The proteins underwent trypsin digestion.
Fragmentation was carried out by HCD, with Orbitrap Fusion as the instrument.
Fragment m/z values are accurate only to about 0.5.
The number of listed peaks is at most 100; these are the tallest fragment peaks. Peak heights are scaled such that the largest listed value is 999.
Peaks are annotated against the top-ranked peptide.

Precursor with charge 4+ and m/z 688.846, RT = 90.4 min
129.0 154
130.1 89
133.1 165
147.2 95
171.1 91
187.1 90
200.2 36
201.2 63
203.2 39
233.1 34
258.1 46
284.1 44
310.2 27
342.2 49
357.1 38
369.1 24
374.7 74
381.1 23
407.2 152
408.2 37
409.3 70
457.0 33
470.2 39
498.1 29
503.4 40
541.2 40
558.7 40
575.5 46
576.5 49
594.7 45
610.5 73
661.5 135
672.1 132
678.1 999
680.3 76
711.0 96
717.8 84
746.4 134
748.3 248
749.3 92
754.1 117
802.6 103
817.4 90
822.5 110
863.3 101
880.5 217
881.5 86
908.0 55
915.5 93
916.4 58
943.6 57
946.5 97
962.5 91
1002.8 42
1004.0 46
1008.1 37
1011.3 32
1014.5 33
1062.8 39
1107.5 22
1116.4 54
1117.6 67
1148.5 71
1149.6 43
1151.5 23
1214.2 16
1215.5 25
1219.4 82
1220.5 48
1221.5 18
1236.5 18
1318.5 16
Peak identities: 748.3 -> y6; 880.5 -> y22^3; 129.0 -> y1-18; 407.2 -> y3; 863.3 -> y7; 147.2 -> y1; 749.3 -> y6 isotope; 171.1 -> b2; 962.5 -> y8; 717.8 -> b12^2; 1219.4 -> y10; 374.7 -> y6^2; 610.5 -> y10^2; 1148.5 -> y9; 1220.5 -> y10 isotope; 284.1 -> b3; 1149.6 -> y9 isotope; 408.2 -> y3 isotope; 310.2 -> y2; 1318.5 -> y11
Top hit: IGLAEEIRHMFHVAWVDPEDPYK 99%
Modified residues: none; Cleavages seen: 12 of 22; Organism: Mus musculus